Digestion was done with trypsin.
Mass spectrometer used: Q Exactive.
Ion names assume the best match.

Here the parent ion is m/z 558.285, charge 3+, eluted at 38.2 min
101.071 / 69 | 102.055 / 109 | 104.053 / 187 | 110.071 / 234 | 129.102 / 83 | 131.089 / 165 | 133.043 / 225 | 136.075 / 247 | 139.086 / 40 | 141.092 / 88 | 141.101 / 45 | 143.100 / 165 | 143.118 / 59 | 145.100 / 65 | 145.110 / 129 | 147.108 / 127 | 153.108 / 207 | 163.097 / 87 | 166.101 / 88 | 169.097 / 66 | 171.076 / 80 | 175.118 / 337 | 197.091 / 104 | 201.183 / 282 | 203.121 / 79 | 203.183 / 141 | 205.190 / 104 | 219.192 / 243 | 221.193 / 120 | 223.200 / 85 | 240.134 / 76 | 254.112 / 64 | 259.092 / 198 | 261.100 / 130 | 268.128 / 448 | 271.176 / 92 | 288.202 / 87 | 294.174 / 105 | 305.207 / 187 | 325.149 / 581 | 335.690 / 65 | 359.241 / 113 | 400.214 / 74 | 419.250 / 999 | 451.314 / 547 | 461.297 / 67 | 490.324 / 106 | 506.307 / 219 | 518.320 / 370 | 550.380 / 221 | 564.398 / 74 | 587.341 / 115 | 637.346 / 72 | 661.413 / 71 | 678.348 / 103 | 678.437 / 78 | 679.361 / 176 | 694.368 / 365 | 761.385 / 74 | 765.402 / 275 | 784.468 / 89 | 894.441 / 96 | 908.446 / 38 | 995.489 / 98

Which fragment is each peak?
175.118: y1 +R
288.202: y2 +I
359.241: y3 +A
506.307: y4 +F
637.346: y5 +M
694.368: y6 +G
765.402: y7 +A
894.441: y8 +E
995.489: y9 +T
419.250: b1 +[iTRAQ8plex]-N
518.320: b2 +V
678.348: b3 +C[Carbamidomethyl]
908.446: b5 +TE
271.176: y2-NH3
761.385: b4-H2O
490.324: a2
102.055: immonium E
104.053: immonium M
133.043: immonium C(cam)

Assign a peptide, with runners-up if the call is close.
[iTRAQ8plex]-NVC[Carbamidomethyl]TEAGMFAIR (confidence 99%)

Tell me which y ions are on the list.
y1, y2, y3, y4, y5, y6, y7, y8 and y9.

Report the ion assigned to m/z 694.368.
Ion y6 is the peak at m/z 694.368: the last 6 residues (GMFAIR), charge 1+.